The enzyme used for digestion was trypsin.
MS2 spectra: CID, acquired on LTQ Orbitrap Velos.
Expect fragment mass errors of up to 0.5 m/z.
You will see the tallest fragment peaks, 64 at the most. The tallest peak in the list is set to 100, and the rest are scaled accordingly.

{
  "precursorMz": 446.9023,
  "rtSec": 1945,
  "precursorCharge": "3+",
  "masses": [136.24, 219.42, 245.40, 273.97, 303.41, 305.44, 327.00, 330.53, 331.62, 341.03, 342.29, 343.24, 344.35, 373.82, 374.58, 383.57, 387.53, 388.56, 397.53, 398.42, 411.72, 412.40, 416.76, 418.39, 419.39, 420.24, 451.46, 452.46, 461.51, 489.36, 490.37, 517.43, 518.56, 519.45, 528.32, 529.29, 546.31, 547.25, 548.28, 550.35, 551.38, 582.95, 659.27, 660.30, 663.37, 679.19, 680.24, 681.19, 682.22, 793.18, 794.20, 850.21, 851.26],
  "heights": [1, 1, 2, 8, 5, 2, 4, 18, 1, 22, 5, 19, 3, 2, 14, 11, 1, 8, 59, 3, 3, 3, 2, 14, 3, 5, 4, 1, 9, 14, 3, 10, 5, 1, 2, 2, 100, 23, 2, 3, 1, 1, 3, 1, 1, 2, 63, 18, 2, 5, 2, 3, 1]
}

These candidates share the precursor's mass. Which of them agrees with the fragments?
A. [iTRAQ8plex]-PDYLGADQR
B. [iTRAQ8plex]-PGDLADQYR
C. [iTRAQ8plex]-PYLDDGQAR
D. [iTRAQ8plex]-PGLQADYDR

A: [iTRAQ8plex]-PDYLGADQR.

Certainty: firm, 99%
Marked peaks: 273.97 (y5^2), 303.41 (y2), 330.53 (y6^2), 341.03 (b3^2), 397.53 (b4^2), 411.72 (y7^2), 418.39 (y3), 419.39 (y3 iso1), 461.51 (b6^2), 489.36 (y4 or a2), 517.43 (b2), 529.29 (y5-NH3), 546.31 (y5), 547.25 (y5 iso1), 659.27 (y6), 660.30 (y6 iso1), 680.24 (b3), 681.19 (b3 iso1)